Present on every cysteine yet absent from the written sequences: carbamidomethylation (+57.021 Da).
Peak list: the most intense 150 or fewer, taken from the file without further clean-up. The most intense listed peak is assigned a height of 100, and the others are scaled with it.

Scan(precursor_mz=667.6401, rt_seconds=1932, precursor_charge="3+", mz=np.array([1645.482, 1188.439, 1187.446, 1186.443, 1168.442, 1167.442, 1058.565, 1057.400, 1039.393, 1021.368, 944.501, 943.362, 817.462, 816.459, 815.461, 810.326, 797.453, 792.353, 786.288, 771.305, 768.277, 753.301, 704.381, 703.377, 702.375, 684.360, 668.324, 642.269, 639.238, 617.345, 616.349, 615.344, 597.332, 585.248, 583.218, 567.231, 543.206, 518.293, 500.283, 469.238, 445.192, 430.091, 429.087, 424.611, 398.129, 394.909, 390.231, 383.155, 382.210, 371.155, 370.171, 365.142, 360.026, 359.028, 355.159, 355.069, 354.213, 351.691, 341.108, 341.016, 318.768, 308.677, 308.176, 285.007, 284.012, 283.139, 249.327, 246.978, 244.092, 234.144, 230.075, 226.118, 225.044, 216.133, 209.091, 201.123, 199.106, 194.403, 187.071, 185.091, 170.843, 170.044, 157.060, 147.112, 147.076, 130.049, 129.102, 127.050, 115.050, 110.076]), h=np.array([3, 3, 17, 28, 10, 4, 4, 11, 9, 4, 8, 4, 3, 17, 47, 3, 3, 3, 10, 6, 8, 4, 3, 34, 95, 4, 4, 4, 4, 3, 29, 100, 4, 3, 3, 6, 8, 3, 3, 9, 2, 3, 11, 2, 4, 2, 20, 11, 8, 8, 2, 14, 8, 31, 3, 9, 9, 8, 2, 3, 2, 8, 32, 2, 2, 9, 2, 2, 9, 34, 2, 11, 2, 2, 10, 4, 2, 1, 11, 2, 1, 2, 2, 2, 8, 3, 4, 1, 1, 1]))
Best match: Q(deam)PSSPSGEGDGGELSPQGVSK
Est. probability: 0.99
Also possible: none close
Modifications: deamidation on Q1
Elemental formula: C81H129N23O36
Explained intensity: 79%
Bond coverage: 12 of 20
From protein: Raftlin (RFTN1, Q14699)
Protein positions: 236-256
Interpreted peaks:
615.344  y6
702.375  y7
815.461  y8
234.144  y2
703.377  y7 13C
308.176  y6^2
616.349  y6 13C
1186.443  b13
390.231  y4
1187.446  b13 13C
816.459  y8 13C
1057.400  b12
226.118  int(PQ)
187.071  int(GE)
383.155  b4-H2O
209.091  b2-H2O
1168.442  b13-H2O
244.092  int(GEG)
469.238  int(PQGVS)
1039.393  b12-H2O
283.139  int(PQG)
351.691  y7^2
944.501  y9
371.155  int(PSGE)
543.206  int(PSGEGD)
308.677  y6^2 13C
382.210  int(PQGV)
771.305  b8
567.231  b6-H2O
943.362  b10
597.332  y6-H2O
684.360  y7-H2O
129.102  y1-H2O
201.123  int(LS)
642.269  b7
753.301  b8-H2O
585.248  b6
810.326  b9-H2O
817.462  y8 13C2
500.283  y5-H2O
797.453  y8-H2O
792.353  y17-NH3^2
1188.439  b13 13C2
704.381  y7 13C2
518.293  y5
216.133  y2-H2O
230.075  int(GDG)
147.112  y1
370.171  int(SPQG)
185.091  int(PS)
199.106  a2
115.050  int(GG)

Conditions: The sample originates from Homo sapiens. Digestion of the proteins employed trypsin. Dissociation method: HCD.